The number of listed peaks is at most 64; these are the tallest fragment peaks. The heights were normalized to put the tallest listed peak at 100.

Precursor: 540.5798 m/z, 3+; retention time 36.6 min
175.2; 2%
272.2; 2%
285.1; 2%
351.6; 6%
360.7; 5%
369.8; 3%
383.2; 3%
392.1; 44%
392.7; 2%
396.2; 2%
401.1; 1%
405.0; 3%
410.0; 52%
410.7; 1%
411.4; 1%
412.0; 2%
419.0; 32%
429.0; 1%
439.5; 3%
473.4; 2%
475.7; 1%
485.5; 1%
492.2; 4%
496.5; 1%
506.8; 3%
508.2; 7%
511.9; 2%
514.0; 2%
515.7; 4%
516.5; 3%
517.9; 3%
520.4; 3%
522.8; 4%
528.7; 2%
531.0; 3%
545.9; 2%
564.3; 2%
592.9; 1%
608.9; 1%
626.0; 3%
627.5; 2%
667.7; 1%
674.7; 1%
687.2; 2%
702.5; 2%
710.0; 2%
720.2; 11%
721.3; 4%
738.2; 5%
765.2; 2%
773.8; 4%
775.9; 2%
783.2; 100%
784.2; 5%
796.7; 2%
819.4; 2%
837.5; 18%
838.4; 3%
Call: HLALESSVPSC[+57.0215]S[+79.9663]PR
Confidence: probable, 85%
Lower-ranked matches: HLALESSVPS[+79.9663]C[+57.0215]SPR (outside chance, 10%)
The doubt is over which residue is modified.
PTMs: carbamidomethylation on C11 and phosphorylation on S12
Molecular formula: C64H107N20O25PS
Mass error: +0.1 ppm
Explained intensity: 73%
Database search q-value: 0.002
From protein: Protein TASOR 2 (Tasor2, Q5DTT3)
Protein positions: 1529-1542
Species: Mus musculus
Precursor neutral mass: 1618.718 Da
Order taken from the database: H1-E5, P9-S12, P13-R14
Labelled peaks, taking the likeliest candidate: 783.2 -> y6 | 410.0 -> b8-H2O²⁺ | 392.1 -> y6²⁺ | 419.0 -> b8²⁺ | 837.5 -> b8 | 720.2 -> b7-H2O | 784.2 -> y6 iso1 | 721.3 -> b7-H2O iso1 | 838.4 -> b8 iso1 | 626.0 -> b12-H3PO4²⁺ | 369.8 -> b7²⁺ | 819.4 -> b8-H2O | 765.2 -> y6-H2O | 528.7 -> y9²⁺ | 272.2 -> y2

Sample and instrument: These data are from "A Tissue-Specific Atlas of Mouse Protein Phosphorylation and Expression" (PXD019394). Origin (species): Mus musculus. Sample details: run type: fraction series; material: testis; extract: phosphopeptides, SCX-IMAC enrichment; fraction: 10. The enzyme used for digestion was trypsin. Spectra were recorded on LTQ Orbitrap using CID fragmentation. Expect fragment mass errors of up to 0.5 m/z.